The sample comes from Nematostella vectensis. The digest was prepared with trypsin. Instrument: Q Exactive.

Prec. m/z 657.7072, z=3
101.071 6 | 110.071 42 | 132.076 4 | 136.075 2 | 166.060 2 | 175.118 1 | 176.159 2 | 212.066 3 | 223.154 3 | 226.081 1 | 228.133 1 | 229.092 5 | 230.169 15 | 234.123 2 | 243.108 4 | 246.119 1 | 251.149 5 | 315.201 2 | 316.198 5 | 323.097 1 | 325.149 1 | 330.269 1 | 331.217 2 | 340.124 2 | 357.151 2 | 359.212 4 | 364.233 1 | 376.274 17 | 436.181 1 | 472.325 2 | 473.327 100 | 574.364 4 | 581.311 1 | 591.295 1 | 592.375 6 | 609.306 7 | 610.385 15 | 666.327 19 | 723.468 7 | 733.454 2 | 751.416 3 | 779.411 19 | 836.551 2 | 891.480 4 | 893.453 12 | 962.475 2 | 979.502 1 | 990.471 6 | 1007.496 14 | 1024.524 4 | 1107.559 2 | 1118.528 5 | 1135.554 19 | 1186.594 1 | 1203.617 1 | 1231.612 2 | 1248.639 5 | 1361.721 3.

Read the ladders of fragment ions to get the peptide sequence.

A neutral mass of 1970.100 Da follows from the precursor at m/z 657.7072 with charge 3+.

The y-ion series, read from the C-terminus, with a start of 19.018 (water plus a proton):
y1 376.274: +357.256 = K(+229.16)
y2 473.327: +97.053 = P
y3 610.385: +137.058 = H
y4 723.468: +113.083 = L/I
y5 836.551: +113.083 = L/I
Gap from the last y ion to MH+: 1134.56 = a gap, not read here

From a start of one proton (1.007), the b ions read from the N-terminal end:
b1 359.212: +358.205 = E with the terminal +229.16
b3 609.306: +250.094 = maybe S + Y; order not shown
b4 666.327: +57.021 = G
b5 779.411: +113.084 = L/I
b6 893.453: +114.042 = N
b7 1007.496: +114.043 = N
b8 1135.554: +128.058 = Q
b9 1248.639: +113.085 = L/I
b10 1361.721: +113.082 = L/I
MH+ minus water minus the last b ion: 591.38 = a gap, not read here

The steps fix (tmt)-E[gap 250.094]GLNNQLLHPK(tmt), where a mass stands for residues that they leave open. Each L may be isoleucine.

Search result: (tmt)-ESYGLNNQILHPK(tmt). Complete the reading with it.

- SY: calculated 250.095, observed 250.094
The whole peptide comes to 1970.099 Da, against 1970.100 measured.

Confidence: 0.99
What each peak is:
mz,ion
101.071,imm Q
110.071,imm H
136.075,imm Y
223.154,internal LH-CO
228.133,internal LN
229.092,internal NN
230.169,cleaved tag
243.108,internal NQ
251.149,internal LH
331.217,a1
357.151,internal NNQ
359.212,b1
364.233,internal ILH
376.274,y1
473.327,y2
581.311,a3
591.295,b3-H2O
592.375,y3-H2O
609.306,b3
610.385,y3
666.327,b4
723.468,y4
751.416,a5
779.411,b5
836.551,y5
893.453,b6
979.502,a7
990.471,b7-NH3
1007.496,b7
1107.559,a8
1118.528,b8-NH3
1135.554,b8
1231.612,b9-NH3
1248.639,b9
1361.721,b10